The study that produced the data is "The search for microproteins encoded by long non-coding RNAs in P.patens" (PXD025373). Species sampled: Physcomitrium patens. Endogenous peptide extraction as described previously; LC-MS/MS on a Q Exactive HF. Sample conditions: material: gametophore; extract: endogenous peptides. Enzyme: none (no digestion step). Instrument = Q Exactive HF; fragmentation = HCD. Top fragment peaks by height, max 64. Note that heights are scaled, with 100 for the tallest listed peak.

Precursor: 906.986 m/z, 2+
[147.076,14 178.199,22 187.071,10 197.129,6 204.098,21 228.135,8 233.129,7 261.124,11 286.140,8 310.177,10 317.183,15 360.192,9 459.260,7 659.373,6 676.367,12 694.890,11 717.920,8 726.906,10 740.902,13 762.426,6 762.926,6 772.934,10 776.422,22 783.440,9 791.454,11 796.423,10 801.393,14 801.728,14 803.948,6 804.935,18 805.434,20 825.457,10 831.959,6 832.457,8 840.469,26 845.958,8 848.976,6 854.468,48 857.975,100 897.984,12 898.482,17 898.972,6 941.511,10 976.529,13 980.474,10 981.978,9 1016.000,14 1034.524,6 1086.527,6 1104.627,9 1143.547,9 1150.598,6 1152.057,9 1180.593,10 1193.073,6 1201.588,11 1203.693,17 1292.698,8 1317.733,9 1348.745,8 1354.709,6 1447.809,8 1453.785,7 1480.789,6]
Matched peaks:
228.135 → internal AGV
233.129 → a(2)+
261.124 → b(2)+
360.192 → b(3)+
459.260 → b(4)+
659.373 → b(11)++
740.902 → b(12)++
776.422 → b(13)++
796.423 → b(14)-NH3++
804.935 → b(14)++
805.434 → b(14)++ isotope
825.457 → y(15)++
845.958 → b(15)-NH3++
854.468 → b(15)++
897.984 → p-H2O++
898.482 → p-NH3++
976.529 → b(8)+
1104.627 → b(9)+
1203.693 → b(10)+
1317.733 → b(11)+
1354.709 → y(12)+
1453.785 → y(13)+
1480.789 → b(12)+
Candidate sequences:
1) YPVVVRFDKVNYAGVS | 99%
Elemental formula: C85H129N21O23
Intensity explained: 37%
Backbone bonds with an ion: 12 of 15
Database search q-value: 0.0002
Precursor neutral mass: 1811.957 Da
Order taken from the database: V5-D8